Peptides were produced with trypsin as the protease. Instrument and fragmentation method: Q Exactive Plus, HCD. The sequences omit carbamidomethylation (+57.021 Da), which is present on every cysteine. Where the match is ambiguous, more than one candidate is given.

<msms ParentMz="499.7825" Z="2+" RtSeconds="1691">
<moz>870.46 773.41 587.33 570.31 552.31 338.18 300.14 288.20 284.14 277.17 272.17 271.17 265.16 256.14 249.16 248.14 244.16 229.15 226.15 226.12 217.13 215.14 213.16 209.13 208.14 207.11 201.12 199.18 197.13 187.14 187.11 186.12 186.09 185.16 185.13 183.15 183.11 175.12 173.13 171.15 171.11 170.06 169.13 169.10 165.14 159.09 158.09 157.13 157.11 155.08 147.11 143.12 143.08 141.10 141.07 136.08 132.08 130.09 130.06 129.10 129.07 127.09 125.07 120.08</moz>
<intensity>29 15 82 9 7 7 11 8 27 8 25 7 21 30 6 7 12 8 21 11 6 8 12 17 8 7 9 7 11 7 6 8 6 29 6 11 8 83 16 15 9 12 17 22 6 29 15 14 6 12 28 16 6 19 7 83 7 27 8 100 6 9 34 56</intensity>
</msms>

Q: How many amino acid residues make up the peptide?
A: Peptide length = 8 residues.

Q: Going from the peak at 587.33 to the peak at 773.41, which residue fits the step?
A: For a gap of 186.08, the match is tryptophan (W), with residue mass 186.08.

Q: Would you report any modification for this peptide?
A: None to report.

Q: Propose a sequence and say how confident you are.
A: KPWPAMIR, probability 99%

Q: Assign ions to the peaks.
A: [(157.11, "y1-H2O"), (158.09, "y1-NH3"), (159.09, "imm W"), (175.12, "y1"), (208.14, "b2-H2O"), (209.13, "b2-NH3"), (226.15, "b2"), (271.17, "y2-NH3"), (288.20, "y2"), (300.14, "int PAM"), (570.31, "y5-NH3"), (587.33, "y5"), (773.41, "y6"), (870.46, "y7")]

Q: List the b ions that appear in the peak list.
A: b2.

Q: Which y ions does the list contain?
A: y1, y2, y5, y6 and y7.